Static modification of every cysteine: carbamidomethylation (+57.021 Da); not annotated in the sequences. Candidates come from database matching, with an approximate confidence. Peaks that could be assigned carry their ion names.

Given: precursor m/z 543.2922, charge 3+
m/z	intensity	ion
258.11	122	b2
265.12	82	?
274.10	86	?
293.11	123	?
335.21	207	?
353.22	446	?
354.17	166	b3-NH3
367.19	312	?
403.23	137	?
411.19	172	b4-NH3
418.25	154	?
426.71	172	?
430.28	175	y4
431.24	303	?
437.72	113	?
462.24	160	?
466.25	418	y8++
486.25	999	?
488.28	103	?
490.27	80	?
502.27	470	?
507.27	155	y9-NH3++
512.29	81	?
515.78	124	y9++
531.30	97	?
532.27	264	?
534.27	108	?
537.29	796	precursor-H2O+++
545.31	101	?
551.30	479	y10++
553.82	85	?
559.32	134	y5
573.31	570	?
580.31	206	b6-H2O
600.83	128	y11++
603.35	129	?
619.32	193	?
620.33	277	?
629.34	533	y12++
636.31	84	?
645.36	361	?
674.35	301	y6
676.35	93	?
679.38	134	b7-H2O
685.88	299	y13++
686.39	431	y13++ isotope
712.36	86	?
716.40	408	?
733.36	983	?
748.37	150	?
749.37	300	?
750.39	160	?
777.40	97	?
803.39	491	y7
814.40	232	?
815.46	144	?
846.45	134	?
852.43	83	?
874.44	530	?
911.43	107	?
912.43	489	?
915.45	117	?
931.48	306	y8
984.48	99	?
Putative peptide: QELGVAVKEDEALAR
Confidence in the match: near certain, 99%
PTMs: none
Formula: C69H118N20O25
Error: -1.8 ppm
Share of listed intensity explained: 35%
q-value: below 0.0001
Stretches of unproven order: Q1-E2, A12-R15
Further peaks fit a co-eluting peptide: LKDEEAQVALEVER (3+), giving 403.23 -> y3 | 532.27 -> y4 | 645.36 -> y5 | 716.40 -> y6 | 814.40 -> b7 | 815.46 -> y7

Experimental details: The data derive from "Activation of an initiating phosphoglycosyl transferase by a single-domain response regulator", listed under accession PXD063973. Biological source: Myxococcus xanthus DK 1622. Protein digestion was performed with trypsin. Measured on Orbitrap Exploris 480 (HCD).